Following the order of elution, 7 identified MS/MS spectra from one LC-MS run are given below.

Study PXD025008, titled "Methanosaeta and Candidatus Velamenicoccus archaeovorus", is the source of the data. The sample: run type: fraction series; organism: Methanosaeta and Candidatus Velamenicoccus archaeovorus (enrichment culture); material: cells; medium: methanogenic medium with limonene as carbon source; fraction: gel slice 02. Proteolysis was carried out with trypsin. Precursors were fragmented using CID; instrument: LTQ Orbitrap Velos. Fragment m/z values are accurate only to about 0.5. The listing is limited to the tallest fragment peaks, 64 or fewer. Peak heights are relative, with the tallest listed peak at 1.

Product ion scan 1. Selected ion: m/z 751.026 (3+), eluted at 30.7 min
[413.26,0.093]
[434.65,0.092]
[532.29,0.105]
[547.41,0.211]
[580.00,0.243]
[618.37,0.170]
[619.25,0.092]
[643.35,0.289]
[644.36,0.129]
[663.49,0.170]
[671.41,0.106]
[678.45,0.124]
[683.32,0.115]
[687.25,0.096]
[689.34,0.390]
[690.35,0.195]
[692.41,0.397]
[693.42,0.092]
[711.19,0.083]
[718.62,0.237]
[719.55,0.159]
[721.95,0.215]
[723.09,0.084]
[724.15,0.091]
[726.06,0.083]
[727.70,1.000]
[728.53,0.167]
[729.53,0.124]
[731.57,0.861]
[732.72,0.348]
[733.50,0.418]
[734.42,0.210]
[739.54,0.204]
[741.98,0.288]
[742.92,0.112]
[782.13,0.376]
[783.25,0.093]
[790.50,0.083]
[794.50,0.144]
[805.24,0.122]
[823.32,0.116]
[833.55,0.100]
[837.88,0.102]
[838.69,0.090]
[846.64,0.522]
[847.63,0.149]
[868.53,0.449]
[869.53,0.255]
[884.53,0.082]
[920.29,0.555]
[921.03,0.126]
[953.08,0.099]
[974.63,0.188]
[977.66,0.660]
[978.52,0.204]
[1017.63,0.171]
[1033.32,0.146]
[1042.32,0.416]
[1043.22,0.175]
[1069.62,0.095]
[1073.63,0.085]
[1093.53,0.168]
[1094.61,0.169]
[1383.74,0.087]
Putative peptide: APEDFETPRDPQPQPAQEAK
Confidence: very strong
Modified residues: none
Backbone bonds with an ion: 12 of 19
Neutral mass: 2250.056 Da
Annotated peaks: 413.26 b4; 532.29 a5; 547.41 y10++; 580.00 b10++; 643.35 y6; 644.36 y6 isotope; 683.32 y12++ or b12-H2O++; 689.34 b6; 690.35 b6 isotope; 692.41 b12++; 727.70 y19+++; 731.57 y13++; 782.13 y14++; 790.50 b7; 805.24 b14++; 846.64 y15++; 868.53 y8; 869.53 y8 isotope; 920.29 y16++; 953.08 b17++; 977.66 y17++; 1017.63 b18++; 1042.32 y18++; 1093.53 y10; 1383.74 b12

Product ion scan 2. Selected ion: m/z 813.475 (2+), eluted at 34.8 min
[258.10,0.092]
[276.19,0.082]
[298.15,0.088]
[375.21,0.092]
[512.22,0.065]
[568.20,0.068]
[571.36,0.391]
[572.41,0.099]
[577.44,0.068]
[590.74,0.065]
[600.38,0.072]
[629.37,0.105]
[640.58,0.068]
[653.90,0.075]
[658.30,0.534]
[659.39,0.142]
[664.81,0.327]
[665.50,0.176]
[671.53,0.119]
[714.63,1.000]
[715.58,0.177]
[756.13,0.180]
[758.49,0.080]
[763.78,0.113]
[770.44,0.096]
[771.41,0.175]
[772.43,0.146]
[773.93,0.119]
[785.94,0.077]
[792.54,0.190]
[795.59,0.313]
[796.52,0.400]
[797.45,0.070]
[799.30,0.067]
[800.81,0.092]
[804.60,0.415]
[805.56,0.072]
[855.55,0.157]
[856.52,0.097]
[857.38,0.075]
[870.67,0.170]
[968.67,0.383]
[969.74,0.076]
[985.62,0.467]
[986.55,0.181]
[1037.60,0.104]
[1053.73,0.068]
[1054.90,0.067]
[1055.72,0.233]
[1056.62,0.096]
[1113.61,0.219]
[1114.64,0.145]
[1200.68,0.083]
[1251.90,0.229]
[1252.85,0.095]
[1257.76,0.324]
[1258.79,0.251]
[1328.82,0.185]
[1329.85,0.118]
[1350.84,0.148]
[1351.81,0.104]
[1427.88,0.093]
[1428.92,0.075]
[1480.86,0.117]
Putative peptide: VVVAGSKDVISPVVEK
Confidence: very strong
Modified residues: none
Backbone bonds with an ion: 12 of 15
Neutral mass: 1624.935 Da
Annotated peaks: 258.10 y2-H2O; 276.19 y2; 298.15 b3; 375.21 y3; 571.36 y5; 572.41 y5 isotope; 629.37 y12++; 640.58 y6-H2O; 658.30 y6; 659.39 y6 isotope; 664.81 y13++; 714.63 y14++; 771.41 y7; 804.60 parent-H2O++; 855.55 b9; 856.52 b9 isotope; 870.67 y8; 968.67 b10; 969.74 b10 isotope; 985.62 y9; 986.55 y9 isotope; 1037.60 b11-H2O; 1055.72 b11; 1056.62 b11 isotope; 1113.61 y10; 1114.64 y10 isotope; 1200.68 y11; 1251.90 b13; 1252.85 b13 isotope; 1257.76 y12; 1258.79 y12 isotope; 1328.82 y13; 1329.85 y13 isotope; 1350.84 b14; 1351.81 b14 isotope; 1427.88 y14; 1428.92 y14 isotope

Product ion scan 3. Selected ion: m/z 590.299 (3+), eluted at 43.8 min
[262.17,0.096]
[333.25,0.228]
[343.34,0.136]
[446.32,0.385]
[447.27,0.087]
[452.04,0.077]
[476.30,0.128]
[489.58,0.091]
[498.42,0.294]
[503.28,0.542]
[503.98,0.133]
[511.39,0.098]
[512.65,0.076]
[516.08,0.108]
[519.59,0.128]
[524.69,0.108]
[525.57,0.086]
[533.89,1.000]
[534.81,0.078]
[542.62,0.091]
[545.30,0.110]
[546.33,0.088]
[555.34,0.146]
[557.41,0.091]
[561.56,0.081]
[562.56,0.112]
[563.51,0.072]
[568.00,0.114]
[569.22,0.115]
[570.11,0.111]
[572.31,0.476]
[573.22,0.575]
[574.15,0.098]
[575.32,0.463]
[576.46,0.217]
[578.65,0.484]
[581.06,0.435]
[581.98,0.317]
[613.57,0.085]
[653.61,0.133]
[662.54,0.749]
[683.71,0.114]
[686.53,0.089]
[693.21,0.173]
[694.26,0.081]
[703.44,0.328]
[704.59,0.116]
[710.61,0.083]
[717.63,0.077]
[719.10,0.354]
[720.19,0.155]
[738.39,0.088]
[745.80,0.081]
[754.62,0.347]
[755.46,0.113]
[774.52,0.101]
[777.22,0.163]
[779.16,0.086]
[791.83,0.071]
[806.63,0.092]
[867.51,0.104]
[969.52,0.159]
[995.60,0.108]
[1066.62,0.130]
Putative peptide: SEIAHTVEQAQEIASR
Confidence: very strong
Modified residues: none
Backbone bonds with an ion: 9 of 15
Neutral mass: 1767.875 Da
Annotated peaks: 262.17 y2; 333.25 y3; 446.32 y4; 447.27 y4 isotope; 452.04 y8++; 498.42 b9++; 533.89 b10++; 575.32 y5; 576.46 y5 isotope; 662.54 b12++; 703.44 y6; 704.59 y6 isotope; 719.10 b13++; 738.39 b7; 754.62 b14++; 774.52 y7; 777.22 y14++; 867.51 b8; 995.60 b9; 1066.62 b10

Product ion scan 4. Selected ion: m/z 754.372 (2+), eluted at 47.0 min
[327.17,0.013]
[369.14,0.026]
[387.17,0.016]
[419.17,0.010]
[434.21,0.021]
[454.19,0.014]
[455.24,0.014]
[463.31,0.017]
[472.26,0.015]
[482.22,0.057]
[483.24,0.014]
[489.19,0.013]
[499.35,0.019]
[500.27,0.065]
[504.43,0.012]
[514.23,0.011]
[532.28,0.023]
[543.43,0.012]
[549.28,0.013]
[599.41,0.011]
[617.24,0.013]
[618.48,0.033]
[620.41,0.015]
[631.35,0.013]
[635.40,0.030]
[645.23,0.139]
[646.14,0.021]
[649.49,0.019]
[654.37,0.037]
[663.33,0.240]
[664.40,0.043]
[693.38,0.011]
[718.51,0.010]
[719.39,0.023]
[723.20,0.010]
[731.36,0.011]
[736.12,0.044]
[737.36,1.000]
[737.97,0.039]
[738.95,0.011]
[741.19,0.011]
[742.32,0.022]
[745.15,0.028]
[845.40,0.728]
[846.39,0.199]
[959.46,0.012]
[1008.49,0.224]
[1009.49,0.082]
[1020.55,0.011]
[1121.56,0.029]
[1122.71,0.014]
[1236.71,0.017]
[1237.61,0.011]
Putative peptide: SLADLYPQADSATR
Confidence: very strong
Modified residues: none
Backbone bonds with an ion: 5 of 13
Neutral mass: 1506.729 Da
Annotated peaks: 369.14 b4-H2O; 434.21 y4; 482.22 b5-H2O; 483.24 b5-H2O isotope; 500.27 b5; 532.28 y5-NH3; 635.40 a6; 645.23 b6-H2O; 646.14 b6-H2O isotope; 654.37 y12++; 663.33 b6; 664.40 b6 isotope; 742.32 b7-H2O; 845.40 y8; 846.39 y8 isotope; 1008.49 y9; 1009.49 y9 isotope; 1121.56 y10; 1122.71 y10 isotope

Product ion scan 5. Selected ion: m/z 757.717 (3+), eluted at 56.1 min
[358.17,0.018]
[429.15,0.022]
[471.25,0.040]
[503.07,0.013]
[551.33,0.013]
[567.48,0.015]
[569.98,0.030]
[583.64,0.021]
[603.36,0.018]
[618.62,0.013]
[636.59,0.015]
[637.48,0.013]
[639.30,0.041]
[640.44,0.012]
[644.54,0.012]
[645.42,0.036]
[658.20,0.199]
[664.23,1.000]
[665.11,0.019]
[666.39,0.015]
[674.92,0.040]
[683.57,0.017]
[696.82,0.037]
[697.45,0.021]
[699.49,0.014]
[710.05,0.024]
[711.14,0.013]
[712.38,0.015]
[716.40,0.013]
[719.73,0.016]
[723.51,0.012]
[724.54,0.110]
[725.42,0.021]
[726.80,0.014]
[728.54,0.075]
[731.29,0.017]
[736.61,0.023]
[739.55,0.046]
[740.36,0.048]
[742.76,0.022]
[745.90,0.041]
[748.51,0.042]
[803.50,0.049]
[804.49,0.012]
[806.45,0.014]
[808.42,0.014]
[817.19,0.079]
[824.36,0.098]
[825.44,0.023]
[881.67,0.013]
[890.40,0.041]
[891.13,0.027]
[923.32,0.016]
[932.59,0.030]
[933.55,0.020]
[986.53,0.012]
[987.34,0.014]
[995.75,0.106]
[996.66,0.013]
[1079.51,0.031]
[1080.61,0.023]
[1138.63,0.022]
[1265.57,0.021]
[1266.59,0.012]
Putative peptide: [Gln->pyro-Glu]-QAVPLM[Oxidation]ITERPLVGTDM[Oxidation]EQK
Confidence: very strong
Modified residues: cyclisation to pyroglutamate on the N-terminus, oxidation on M6 and oxidation on M17
Backbone bonds with an ion: 9 of 19
Neutral mass: 2270.129 Da
Annotated peaks: 569.98 b10++; 639.30 b6; 640.44 b6 isotope; 645.42 y11++; 658.20 y17-H2O+++; 664.23 y17+++; 674.92 b12++; 710.05 y12++; 724.54 b13++; 803.50 b15++; 817.19 y14++; 824.36 y7; 825.44 y7 isotope; 890.40 y15++; 995.75 y17++; 1138.63 b10

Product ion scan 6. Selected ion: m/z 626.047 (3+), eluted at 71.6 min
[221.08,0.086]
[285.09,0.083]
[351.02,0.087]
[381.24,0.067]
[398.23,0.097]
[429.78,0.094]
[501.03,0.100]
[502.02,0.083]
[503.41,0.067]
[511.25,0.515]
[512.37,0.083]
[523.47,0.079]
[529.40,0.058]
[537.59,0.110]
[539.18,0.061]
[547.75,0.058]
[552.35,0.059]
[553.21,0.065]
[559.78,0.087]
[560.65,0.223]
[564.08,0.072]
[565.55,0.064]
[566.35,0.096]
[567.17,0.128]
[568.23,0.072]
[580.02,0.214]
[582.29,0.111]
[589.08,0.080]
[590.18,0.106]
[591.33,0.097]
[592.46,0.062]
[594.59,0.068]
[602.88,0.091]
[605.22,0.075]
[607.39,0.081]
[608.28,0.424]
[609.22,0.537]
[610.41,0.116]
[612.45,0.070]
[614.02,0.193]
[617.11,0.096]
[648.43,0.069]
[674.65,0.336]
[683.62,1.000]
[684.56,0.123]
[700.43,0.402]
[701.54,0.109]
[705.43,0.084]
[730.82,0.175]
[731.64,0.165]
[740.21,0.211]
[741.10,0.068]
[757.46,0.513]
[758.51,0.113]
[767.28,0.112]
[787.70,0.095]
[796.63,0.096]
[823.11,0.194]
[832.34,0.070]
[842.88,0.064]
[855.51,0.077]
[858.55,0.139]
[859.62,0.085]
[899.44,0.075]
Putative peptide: VNAIIPPLSLTGPTLTIR
Confidence: very strong
Modified residues: none
Backbone bonds with an ion: 8 of 17
Neutral mass: 1875.119 Da
Annotated peaks: 285.09 b3; 381.24 b4-NH3; 398.23 b4; 429.78 y8++; 501.03 b10-H2O++; 511.25 b5; 512.37 b5 isotope; 560.65 b11++; 580.02 b12-H2O++; 589.08 b12++; 608.28 b6; 674.65 y13-H2O++; 683.62 y13++; 700.43 y6; 701.54 y6 isotope; 705.43 b7; 740.21 y14++; 757.46 y7; 758.51 y7 isotope; 796.63 y15++; 823.11 y16-H2O++; 858.55 y8; 859.62 y8 isotope

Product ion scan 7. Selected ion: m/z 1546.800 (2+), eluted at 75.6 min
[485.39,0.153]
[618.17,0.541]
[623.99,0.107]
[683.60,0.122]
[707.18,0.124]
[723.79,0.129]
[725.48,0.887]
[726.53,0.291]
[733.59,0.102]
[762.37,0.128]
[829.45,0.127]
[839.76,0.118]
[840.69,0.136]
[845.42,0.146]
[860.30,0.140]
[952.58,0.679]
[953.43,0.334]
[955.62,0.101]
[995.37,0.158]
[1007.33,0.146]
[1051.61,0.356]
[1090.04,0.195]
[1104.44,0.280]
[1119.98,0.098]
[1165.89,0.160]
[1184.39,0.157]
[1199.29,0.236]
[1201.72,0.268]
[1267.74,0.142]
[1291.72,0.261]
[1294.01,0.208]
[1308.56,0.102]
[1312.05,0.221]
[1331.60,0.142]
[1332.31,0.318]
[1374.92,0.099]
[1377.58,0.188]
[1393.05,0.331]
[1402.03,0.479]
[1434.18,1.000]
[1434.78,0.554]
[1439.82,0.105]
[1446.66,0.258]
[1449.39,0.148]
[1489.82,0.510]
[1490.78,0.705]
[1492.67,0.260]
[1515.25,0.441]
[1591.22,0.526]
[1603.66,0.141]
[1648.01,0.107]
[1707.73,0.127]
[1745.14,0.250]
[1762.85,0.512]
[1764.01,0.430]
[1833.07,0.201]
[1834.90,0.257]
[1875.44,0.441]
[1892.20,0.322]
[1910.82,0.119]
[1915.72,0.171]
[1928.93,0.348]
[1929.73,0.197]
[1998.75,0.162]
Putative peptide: ILPEEDM[Oxidation]PFLEDGTPVELVLNPLGVPSR
Confidence: strong
Modified residues: oxidation on M7
Backbone bonds with an ion: 13 of 27
Neutral mass: 3091.585 Da
Annotated peaks: 725.48 y7; 726.53 y7 isotope; 839.76 y8; 952.58 y9; 953.43 y9 isotope; 1051.61 y10; 1201.72 b10; 1294.01 y12; 1374.92 y13-H2O; 1393.05 y13; 1434.18 y26++; 1489.82 y14; 1591.22 y15; 1603.66 b14; 1648.01 y16; 1762.85 y17; 1764.01 y17 isotope; 1892.20 y18; 1910.82 b17-H2O; 1928.93 b17; 1929.73 b17 isotope